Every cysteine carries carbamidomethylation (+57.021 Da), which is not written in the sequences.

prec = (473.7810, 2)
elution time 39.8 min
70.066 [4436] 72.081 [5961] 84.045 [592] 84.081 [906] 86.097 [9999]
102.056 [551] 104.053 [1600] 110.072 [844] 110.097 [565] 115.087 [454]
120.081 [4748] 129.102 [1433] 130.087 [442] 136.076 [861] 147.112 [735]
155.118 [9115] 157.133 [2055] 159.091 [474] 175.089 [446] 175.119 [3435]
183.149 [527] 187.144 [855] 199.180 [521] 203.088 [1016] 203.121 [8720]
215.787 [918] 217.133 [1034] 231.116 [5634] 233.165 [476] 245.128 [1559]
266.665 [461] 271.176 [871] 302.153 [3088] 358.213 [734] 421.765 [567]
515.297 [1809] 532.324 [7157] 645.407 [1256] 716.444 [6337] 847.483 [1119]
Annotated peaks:
70.066 → imm P
72.081 → imm V
86.097 → imm L/I
104.053 → imm M
120.081 → imm F
175.119 → y1
203.121 → a2
217.133 → int PF-CO
231.116 → b2
245.128 → int PF
266.665 → y4^2
271.176 → y2-NH3
302.153 → b3
358.213 → int LPF
515.297 → y4-NH3
532.324 → y4
645.407 → y5
716.444 → y6
847.483 → y7
Proposed sequence: VMALPFLR
Conf.: near certain
Monoisotopic mass: 945.5470 Da | Mass error: +0.5 ppm | Share of listed intensity explained: 74% | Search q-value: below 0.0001 | Observed mass: 945.547 Da | Order taken from the database: P5-L7

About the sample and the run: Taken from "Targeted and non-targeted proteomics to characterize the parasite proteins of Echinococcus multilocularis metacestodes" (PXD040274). The sample originates from Echinococcus multilocularis. Recorded for this sample: material: metacestode vesicle tissue; method: nanoLC C18, Q Exactive, data-dependent label-free. Cleavage enzyme: trypsin. Fragmentation was carried out by HCD.